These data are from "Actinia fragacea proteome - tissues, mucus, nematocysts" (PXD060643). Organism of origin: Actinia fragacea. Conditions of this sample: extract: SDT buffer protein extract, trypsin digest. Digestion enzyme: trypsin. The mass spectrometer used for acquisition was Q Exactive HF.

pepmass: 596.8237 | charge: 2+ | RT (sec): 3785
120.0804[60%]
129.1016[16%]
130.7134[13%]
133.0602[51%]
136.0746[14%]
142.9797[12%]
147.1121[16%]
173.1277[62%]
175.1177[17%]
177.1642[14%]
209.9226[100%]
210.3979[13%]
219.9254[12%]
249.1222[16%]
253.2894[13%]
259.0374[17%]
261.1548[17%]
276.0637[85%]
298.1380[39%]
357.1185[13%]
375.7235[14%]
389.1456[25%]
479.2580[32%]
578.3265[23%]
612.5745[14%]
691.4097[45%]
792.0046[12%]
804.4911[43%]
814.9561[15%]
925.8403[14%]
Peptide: DC[Carbamidomethyl]IILVFANK (very high)
Modified residues: carbamidomethylation on C2
Monoisotopic mass: 1191.6322 Da
Explained intensity: 43%
Cleavages seen: 7 of 9
Stretches of unproven order: D1-C2, F7-A8
Fragment ions:
147.1121	y1
261.1548	y2
479.2580	y4
578.3265	y5
691.4097	y6
804.4911	y7
276.0637	b2
389.1456	b3
129.1016	y1-H2O
120.0804	immonium F